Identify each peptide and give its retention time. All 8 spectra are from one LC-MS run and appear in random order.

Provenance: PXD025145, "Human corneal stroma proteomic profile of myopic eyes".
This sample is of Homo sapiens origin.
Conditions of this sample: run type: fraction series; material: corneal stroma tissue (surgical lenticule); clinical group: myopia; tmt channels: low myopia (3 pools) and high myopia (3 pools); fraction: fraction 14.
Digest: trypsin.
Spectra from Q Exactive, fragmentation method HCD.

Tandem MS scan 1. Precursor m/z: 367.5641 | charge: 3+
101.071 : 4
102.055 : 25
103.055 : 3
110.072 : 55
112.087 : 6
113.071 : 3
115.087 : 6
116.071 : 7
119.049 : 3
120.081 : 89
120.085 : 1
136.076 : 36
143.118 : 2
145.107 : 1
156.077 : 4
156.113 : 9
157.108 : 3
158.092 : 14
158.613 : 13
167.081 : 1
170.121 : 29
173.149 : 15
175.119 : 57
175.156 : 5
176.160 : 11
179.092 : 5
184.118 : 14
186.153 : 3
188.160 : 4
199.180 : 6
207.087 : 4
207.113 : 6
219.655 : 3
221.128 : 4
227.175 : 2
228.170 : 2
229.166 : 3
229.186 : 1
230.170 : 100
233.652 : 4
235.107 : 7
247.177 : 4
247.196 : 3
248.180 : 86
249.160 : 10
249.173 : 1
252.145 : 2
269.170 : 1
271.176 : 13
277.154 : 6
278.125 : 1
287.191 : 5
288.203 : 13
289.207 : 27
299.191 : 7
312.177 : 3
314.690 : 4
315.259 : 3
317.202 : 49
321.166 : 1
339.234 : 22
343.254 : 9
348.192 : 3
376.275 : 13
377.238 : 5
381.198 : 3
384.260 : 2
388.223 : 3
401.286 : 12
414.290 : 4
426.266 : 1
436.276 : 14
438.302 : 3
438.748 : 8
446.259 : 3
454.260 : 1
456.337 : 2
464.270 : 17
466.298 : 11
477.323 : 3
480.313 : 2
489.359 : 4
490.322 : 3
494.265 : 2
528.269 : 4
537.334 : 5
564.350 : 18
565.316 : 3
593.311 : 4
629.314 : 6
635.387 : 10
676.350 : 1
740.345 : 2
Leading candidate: (tmt)-HVAYIIR
Reliability: 0.98
Fragment ions: 175.119 is y1+ | 288.203 is y2+ | 401.286 is y3+ | 564.350 is y4+ | 635.387 is y5+ | 184.118 is b1++ | 466.298 is b2+ | 233.652 is b2++ | 537.334 is b3+ | 269.170 is b3++ | 157.108 is y1-H2O+ | 158.092 is y1-NH3+ | 271.176 is y2-NH3+ | 384.260 is y3-NH3+ | 339.234 is a1+ | 438.302 is a2+ | 348.192 is int(AYI) | 110.072 is imm H | 112.087 is imm R-NH3 | 136.076 is imm Y | 230.170 is intact tag
RT: 24.3 min

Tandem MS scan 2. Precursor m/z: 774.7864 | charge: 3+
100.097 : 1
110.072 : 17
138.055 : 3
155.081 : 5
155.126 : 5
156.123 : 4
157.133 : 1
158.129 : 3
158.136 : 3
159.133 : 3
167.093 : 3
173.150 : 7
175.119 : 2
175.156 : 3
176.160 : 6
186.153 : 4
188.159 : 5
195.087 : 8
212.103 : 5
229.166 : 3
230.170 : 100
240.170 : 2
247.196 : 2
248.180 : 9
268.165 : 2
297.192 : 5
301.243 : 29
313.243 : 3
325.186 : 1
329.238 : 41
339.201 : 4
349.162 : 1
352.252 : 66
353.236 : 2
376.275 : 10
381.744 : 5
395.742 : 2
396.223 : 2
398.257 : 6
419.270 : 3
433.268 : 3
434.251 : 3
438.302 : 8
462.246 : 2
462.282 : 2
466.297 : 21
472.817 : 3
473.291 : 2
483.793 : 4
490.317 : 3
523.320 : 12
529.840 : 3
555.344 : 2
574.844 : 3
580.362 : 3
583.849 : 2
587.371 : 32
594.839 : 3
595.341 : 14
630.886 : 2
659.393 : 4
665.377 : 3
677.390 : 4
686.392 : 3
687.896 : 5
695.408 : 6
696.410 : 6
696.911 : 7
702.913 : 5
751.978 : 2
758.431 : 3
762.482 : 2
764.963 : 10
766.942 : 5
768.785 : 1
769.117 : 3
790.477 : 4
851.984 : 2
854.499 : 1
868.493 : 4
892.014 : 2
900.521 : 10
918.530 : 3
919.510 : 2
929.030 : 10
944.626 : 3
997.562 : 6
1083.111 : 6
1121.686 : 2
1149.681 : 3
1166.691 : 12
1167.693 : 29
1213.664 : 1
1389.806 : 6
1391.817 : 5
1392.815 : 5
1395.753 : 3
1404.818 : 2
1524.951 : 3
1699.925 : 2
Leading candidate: (tmt)-VHGPGIQSGTTNK(tmt)PNK(tmt)
Reliability: 0.99
Fragment ions: 376.275 is y1+ | 490.317 is y2+ | 587.371 is y3+ | 944.626 is y4+ | 472.817 is y4++ | 529.840 is y5++ | 580.362 is y6++ | 630.886 is y7++ | 659.393 is y8++ | 1404.818 is y9+ | 702.913 is y9++ | 766.942 is y10++ | 900.521 is y13++ | 929.030 is y14++ | 997.562 is y15++ | 665.377 is y15+++ | 329.238 is b1+ | 466.297 is b2+ | 523.320 is b3+ | 677.390 is b5+ | 339.201 is b5++ | 790.477 is b6+ | 395.742 is b6++ | 918.530 is b7+ | 868.493 is b13++ | 473.291 is y2-NH3+ | 758.431 is y10-NH3++ | 892.014 is y13-NH3++ | 301.243 is a1+ | 438.302 is a2+ | 762.482 is a6+ | 768.785 is parent-H2O+++ | 769.117 is parent-NH3+++ | 212.103 is int(GPG) | 268.165 is int(PGI) | 325.186 is int(GPGI) | 349.162 is int(HGPG) | 396.223 is int(PGIQ) | 110.072 is imm H | 230.170 is intact tag
RT: 21.6 min

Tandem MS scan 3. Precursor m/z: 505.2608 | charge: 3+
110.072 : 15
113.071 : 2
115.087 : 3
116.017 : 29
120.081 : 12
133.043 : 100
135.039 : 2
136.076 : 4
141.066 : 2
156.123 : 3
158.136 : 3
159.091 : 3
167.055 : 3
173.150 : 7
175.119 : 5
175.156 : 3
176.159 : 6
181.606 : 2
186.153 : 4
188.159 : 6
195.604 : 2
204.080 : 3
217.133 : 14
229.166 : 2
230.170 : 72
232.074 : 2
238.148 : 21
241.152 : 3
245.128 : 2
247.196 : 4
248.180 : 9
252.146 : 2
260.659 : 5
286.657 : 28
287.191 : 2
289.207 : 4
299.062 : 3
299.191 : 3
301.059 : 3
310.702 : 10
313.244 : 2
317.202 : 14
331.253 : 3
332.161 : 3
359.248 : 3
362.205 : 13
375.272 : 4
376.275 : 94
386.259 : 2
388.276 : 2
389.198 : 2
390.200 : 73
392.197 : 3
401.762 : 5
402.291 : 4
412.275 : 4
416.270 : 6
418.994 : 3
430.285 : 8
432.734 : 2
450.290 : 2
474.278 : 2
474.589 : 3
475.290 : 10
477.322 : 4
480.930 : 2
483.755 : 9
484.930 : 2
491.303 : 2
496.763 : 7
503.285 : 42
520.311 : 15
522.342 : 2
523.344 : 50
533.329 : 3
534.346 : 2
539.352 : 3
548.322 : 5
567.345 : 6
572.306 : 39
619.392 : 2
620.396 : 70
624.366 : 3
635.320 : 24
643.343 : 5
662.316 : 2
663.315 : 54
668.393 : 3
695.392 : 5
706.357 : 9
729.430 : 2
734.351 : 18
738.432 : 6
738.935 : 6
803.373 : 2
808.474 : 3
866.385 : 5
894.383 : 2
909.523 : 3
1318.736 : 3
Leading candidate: (tmt)-C(cam)LC(cam)AC(cam)PFK(tmt)
Reliability: 0.99
Fragment ions: 376.275 is y1+ | 523.344 is y2+ | 620.396 is y3+ | 310.702 is y3++ | 390.200 is b1+ | 503.285 is b2+ | 663.315 is b3+ | 734.351 is b4+ | 894.383 is b5+ | 359.248 is y1-NH3+ | 362.205 is a1+ | 475.290 is a2+ | 635.320 is a3+ | 706.357 is a4+ | 866.385 is a5+ | 204.080 is int(C(cam)A-CO) | 217.133 is int(PF-CO) | 232.074 is int(C(cam)A) | 245.128 is int(PF) | 120.081 is imm F | 133.043 is imm C(cam) | 230.170 is intact tag
RT: 48.2 min

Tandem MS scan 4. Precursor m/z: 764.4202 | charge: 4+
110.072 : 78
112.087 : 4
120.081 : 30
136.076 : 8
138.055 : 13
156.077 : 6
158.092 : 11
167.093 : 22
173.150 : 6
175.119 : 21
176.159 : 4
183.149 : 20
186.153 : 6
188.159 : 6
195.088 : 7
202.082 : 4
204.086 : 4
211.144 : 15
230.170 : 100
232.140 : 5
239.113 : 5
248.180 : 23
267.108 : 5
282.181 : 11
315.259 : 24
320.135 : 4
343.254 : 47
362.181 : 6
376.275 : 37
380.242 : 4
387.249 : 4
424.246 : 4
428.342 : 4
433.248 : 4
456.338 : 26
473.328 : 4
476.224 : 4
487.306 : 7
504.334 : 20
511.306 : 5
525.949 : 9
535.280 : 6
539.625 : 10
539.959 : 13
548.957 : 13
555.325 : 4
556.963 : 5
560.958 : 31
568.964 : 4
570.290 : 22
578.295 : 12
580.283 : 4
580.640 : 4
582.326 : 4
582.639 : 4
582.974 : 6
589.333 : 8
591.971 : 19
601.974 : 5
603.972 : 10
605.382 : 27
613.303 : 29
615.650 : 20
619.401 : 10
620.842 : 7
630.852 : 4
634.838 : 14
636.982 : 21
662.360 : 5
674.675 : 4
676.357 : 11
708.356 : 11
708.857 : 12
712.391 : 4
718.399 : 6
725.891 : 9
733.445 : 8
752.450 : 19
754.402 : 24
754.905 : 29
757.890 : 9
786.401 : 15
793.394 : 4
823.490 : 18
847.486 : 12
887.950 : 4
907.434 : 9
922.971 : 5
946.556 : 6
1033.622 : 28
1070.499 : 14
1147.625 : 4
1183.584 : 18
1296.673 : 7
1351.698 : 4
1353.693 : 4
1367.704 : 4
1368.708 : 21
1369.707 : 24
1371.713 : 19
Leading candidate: (tmt)-K(tmt)GETFSC(cam)M(ox)VGHEALPLAFTQK(tmt)
Reliability: 0.90
Fragment ions: 376.275 is y1+ | 504.334 is y2+ | 605.382 is y3+ | 752.450 is y4+ | 823.490 is y5+ | 1033.622 is y7+ | 387.249 is b3++ | 511.306 is b5++ | 634.838 is b7++ | 708.356 is b8++ | 757.890 is b9++ | 786.401 is b10++ | 570.290 is b11+++ | 613.303 is b12+++ | 636.982 is b13+++ | 674.675 is b14+++ | 487.306 is y2-NH3+ | 1351.698 is b8-CH4SO+ | 282.181 is int(ALP) | 110.072 is imm H | 120.081 is imm F | 230.170 is intact tag | 708.857 is b8++ 13C
RT: 58.9 min

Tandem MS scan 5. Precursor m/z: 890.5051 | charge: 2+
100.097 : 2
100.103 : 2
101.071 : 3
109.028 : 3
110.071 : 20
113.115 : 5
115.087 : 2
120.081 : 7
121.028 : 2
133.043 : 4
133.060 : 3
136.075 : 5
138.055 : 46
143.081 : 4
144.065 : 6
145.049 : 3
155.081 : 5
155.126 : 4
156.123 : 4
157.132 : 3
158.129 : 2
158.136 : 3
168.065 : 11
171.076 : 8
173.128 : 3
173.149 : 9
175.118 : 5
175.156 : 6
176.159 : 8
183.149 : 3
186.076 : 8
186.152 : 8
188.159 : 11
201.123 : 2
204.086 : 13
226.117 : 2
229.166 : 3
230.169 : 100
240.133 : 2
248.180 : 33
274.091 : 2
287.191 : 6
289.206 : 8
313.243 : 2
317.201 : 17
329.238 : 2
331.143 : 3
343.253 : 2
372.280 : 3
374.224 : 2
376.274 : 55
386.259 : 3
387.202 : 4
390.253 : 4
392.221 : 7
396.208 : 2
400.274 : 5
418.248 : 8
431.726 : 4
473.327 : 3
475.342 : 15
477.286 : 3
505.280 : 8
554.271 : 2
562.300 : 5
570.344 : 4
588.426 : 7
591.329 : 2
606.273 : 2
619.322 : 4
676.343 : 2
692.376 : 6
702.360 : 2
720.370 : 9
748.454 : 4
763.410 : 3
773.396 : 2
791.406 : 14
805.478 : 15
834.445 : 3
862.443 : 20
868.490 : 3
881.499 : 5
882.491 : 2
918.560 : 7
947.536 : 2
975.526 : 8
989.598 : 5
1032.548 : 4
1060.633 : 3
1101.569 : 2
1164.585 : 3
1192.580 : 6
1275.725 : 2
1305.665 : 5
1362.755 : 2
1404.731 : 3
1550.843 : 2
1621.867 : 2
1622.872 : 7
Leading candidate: (tmt)-STSGGTAALGC(cam)LVK(tmt)
Reliability: 0.99
Fragment ions: 376.274 is y1+ | 475.342 is y2+ | 588.426 is y3+ | 748.454 is y4+ | 805.478 is y5+ | 918.560 is y6+ | 989.598 is y7+ | 1060.633 is y8+ | 1275.725 is y11+ | 1362.755 is y12+ | 317.201 is b1+ | 418.248 is b2+ | 505.280 is b3+ | 562.300 is b4+ | 619.322 is b5+ | 720.370 is b6+ | 791.406 is b7+ | 862.443 is b8+ | 975.526 is b9+ | 1032.548 is b10+ | 1192.580 is b11+ | 1305.665 is b12+ | 1404.731 is b13+ | 702.360 is b6-H2O+ | 773.396 is b7-H2O+ | 289.206 is a1+ | 390.253 is a2+ | 477.286 is a3+ | 591.329 is a5+ | 692.376 is a6+ | 763.410 is a7+ | 834.445 is a8+ | 947.536 is a9+ | 1164.585 is a11+ | 881.499 is parent-H2O++ | 331.143 is int(LGC(cam)) | 133.043 is imm C(cam) | 230.169 is intact tag
RT: 51.5 min

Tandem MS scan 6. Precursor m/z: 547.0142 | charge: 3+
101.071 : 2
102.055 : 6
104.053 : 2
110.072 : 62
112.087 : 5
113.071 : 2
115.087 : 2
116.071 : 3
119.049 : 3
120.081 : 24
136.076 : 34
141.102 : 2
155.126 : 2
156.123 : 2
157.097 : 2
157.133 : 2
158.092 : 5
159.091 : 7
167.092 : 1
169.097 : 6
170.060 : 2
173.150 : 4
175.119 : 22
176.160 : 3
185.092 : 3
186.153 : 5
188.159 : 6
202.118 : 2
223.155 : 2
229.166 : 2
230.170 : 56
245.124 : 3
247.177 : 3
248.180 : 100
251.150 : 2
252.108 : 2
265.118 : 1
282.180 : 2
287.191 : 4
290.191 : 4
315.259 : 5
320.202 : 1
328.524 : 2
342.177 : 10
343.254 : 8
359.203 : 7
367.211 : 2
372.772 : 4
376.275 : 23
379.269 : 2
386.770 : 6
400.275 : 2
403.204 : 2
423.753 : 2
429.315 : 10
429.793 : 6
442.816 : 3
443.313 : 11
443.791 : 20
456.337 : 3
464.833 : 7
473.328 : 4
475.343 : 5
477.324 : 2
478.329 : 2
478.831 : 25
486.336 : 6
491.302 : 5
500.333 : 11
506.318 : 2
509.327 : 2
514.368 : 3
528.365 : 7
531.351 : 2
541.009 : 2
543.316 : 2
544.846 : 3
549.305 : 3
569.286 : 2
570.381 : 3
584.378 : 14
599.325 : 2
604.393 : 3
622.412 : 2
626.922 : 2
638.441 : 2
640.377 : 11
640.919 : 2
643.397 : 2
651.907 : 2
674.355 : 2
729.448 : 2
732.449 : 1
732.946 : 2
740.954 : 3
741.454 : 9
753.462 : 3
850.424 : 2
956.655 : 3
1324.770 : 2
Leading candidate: (tmt)-GLK(tmt)EIPAIPSR
Reliability: 0.99
Fragment ions: 175.119 is y1+ | 359.203 is y3+ | 640.377 is y6+ | 753.462 is y7+ | 287.191 is b1+ | 400.275 is b2+ | 379.269 is b3++ | 443.791 is b4++ | 500.333 is b5++ | 584.378 is b7++ | 640.919 is b8++ | 158.092 is y1-NH3+ | 245.124 is y2-NH3+ | 342.177 is y3-NH3+ | 541.009 is parent-H2O+++ | 102.055 is imm E | 112.087 is imm R-NH3 | 230.170 is intact tag
RT: 46.5 min

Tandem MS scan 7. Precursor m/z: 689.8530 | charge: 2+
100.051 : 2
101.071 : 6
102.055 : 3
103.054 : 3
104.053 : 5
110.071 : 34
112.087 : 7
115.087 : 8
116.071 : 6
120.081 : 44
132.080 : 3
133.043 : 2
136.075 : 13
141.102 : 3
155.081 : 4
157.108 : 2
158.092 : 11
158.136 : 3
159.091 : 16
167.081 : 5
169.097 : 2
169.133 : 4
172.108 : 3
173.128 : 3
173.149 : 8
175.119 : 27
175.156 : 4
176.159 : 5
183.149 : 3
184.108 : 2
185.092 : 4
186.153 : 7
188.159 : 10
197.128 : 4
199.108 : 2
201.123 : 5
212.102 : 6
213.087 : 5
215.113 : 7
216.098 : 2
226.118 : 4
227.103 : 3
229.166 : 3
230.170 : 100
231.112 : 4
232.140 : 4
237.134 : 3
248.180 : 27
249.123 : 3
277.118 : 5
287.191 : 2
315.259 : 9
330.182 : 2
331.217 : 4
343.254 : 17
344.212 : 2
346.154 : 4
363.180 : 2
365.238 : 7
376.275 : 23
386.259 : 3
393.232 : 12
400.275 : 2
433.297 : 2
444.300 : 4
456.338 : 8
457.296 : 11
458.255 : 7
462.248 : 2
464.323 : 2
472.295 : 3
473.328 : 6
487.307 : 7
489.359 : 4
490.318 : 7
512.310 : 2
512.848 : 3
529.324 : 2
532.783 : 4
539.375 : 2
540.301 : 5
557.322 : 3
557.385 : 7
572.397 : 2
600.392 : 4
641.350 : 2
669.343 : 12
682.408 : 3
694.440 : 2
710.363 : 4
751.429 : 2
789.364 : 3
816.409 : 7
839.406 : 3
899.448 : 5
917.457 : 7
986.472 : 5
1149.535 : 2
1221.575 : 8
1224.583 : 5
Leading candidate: (tmt)-YFEFTVMGR
Reliability: 0.99
Fragment ions: 175.119 is y1+ | 232.140 is y2+ | 363.180 is y3+ | 462.248 is y4+ | 710.363 is y6+ | 839.406 is y7+ | 986.472 is y8+ | 393.232 is b1+ | 540.301 is b2+ | 669.343 is b3+ | 816.409 is b4+ | 917.457 is b5+ | 157.108 is y1-H2O+ | 158.092 is y1-NH3+ | 215.113 is y2-NH3+ | 346.154 is y3-NH3+ | 899.448 is b5-H2O+ | 365.238 is a1+ | 512.310 is a2+ | 641.350 is a3+ | 102.055 is imm E | 104.053 is imm M | 112.087 is imm R-NH3 | 120.081 is imm F | 136.075 is imm Y | 230.170 is intact tag
RT: 72.2 min

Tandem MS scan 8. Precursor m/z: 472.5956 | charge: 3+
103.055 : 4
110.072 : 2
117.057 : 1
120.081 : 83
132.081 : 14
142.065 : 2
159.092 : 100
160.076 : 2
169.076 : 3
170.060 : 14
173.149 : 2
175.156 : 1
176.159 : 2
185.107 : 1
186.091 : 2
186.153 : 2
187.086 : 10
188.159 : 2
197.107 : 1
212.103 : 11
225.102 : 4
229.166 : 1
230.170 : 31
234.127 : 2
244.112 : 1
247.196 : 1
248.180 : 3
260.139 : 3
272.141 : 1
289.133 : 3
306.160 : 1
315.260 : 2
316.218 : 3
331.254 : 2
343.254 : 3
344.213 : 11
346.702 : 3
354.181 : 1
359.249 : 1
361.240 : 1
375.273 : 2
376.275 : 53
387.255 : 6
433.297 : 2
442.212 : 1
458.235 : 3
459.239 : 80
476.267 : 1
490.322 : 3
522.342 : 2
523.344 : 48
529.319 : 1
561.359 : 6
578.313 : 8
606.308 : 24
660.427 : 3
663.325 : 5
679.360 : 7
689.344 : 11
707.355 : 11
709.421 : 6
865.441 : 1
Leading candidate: (tmt)-NDFTWFK(tmt)
Reliability: 0.99
Fragment ions: 376.275 is y1+ | 523.344 is y2+ | 709.421 is y3+ | 344.213 is b1+ | 459.239 is b2+ | 606.308 is b3+ | 707.355 is b4+ | 359.249 is y1-NH3+ | 346.702 is y3-NH3++ | 442.212 is b2-NH3+ | 689.344 is b4-H2O+ | 316.218 is a1+ | 578.313 is a3+ | 679.360 is a4+ | 120.081 is imm F | 159.092 is imm W | 230.170 is intact tag
RT: 69.5 min